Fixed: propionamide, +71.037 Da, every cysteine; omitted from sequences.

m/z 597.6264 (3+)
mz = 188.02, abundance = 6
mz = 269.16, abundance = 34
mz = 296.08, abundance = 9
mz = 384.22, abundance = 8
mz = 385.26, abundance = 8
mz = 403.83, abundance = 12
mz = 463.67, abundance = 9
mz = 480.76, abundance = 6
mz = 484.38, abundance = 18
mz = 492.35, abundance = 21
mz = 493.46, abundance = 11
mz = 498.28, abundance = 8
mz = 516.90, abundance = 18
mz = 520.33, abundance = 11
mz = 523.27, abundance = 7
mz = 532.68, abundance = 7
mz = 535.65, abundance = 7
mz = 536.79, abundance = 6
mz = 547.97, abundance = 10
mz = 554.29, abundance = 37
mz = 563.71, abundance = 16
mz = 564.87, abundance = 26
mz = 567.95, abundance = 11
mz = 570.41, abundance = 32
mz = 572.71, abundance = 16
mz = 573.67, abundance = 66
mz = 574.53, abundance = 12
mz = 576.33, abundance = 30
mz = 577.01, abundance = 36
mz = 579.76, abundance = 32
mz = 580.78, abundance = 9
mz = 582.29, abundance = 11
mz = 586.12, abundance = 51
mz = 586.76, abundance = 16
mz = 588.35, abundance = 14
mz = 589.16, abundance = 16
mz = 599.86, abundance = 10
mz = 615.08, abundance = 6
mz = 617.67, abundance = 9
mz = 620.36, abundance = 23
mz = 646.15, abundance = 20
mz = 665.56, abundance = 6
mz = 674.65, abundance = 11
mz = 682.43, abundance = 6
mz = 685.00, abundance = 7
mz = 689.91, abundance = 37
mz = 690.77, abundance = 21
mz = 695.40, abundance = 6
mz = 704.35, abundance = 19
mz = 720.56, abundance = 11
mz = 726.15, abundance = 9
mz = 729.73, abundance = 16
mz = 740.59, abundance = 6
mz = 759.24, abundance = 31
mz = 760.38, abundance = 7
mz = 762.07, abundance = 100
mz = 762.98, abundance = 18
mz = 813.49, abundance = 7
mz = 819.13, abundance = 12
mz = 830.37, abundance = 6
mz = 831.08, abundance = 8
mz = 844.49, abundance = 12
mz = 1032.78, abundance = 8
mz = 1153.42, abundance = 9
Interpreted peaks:
492.35	y4
620.36	y5
403.83	y7 2+
516.90	y9 2+
573.67	y10 2+
704.35	y12 2+
762.07	y13 2+
830.37	y14 2+
554.29	y14 3+
269.16	b2
384.22	b3
646.15	b5
759.24	b6
586.12	b10 2+
695.40	y12-H2O 2+
484.38	b8-H2O 2+
1153.42	b10-H2O
760.38	b6 13C
Match: MHDM(ox)DIPESVKFIGR
Chance of being right: 99%
Theoretical neutral mass: 1789.8491 Da; Error: +4.6 ppm; Intensity explained: 45%; Backbone bonds with an ion: 8 of 14; From protein: D-3-phosphoglycerate dehydrogenase (CPZ25_016590, A0A4P9CDB3); Residues: 42-56; Species: Eubacterium maltosivorans; Observed mass: 1789.857 Da; Stretches of unproven order: M4-D5, P7-E8, S9-V10, F12-R15

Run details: The origin of the sample is Eubacterium maltosivorans. Eubacterium maltosivorans, a human intestinal acetogen, was grown on lactate plus acetate, on H2/CO2, or on glucose to find proteins involved in lactate use and in the Wood-Ljungdahl pathway. Cell proteomes from each growth condition (three biological replicates each) were compared. The protease used was trypsin. Instrument used: LTQ Orbitrap. Fragmentation used: CID. Expect fragment mass errors of up to 0.5 m/z.